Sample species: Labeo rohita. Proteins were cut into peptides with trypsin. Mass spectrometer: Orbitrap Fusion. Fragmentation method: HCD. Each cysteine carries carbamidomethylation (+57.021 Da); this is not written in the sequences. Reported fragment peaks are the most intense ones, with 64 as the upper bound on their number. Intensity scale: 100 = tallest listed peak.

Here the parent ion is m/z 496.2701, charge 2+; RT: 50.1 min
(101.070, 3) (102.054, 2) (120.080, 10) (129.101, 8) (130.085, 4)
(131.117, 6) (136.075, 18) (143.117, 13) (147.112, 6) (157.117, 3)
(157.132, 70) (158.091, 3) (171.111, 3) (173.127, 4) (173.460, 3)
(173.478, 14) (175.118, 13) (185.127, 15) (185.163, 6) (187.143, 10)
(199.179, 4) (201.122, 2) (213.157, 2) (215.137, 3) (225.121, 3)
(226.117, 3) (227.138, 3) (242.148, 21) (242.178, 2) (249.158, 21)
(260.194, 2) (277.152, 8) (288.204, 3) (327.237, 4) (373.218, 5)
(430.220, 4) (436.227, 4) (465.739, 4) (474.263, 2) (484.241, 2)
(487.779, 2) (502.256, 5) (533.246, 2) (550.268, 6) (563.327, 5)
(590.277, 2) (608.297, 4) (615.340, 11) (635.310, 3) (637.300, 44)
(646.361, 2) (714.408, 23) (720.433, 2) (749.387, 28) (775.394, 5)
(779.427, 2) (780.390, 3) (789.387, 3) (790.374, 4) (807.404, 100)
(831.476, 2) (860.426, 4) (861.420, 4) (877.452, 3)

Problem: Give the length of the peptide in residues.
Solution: It contains 9 residues.

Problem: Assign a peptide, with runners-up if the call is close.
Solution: AIGISNFNR, 0.99

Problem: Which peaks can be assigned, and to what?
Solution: imm. F at 120.080 | internal-IG-CO at 143.117 | a2 at 157.132 | y1-NH3 at 158.091 | internal-IG at 171.111 | internal-IS-CO at 173.127 | y1 at 175.118 | b2 at 185.127 | internal-IS at 201.122 | b3 at 242.148 | y3 at 436.227 | y4-NH3 at 533.246 | y4 at 550.268 | y5 at 637.300 | y7-H2O at 789.387 | y7-NH3 at 790.374 | y7 at 807.404

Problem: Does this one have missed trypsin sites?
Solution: No missed cleavages.